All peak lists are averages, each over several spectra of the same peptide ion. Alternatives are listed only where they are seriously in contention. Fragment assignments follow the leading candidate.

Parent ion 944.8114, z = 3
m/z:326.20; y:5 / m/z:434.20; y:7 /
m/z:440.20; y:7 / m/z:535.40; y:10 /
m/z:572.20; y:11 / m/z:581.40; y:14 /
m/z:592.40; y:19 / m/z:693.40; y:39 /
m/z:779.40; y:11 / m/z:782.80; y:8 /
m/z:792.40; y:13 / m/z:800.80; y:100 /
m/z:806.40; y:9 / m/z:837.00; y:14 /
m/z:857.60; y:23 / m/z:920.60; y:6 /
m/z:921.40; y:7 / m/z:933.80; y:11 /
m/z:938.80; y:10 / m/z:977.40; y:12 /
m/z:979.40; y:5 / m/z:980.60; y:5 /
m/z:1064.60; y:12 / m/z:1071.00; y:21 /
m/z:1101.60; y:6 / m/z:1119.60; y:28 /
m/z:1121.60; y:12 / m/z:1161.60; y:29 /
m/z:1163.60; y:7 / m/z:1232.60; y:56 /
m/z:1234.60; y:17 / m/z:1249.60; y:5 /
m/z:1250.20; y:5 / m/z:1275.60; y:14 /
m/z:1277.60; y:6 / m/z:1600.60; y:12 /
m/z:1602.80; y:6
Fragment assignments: 434.20 = y3; 535.40 = y4; 592.40 = y5; 693.40 = y6; 806.40 = y7; 920.60 = y8; 977.40 = y9; 1064.60 = y10; 1161.60 = y11; 581.40 = y11^2+; 1275.60 = y12; 1600.60 = y15; 800.80 = y15^2+; 1119.60 = b10; 1232.60 = b11; 779.40 = b14^2+; 1071.00 = b20^2+; 1249.60 = b24^2+; 979.40 = y18-H2O^2+; 857.60 = y16^2+ or b8
Match: IGLSNKDEVYLPLDNPSGNITGTVC[Carbamidomethyl]R (prob. 0.99)
Modified residues: carbamidomethylation on C25; Matched intensity: 74%; Source protein: Uricase (uox, Q6DG85); Position in protein: 267-292; Protein's organism: Danio rerio

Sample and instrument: Organism(s): Danio rerio. Fragmentation: CID. Fragment tolerance: 0.5 m/z.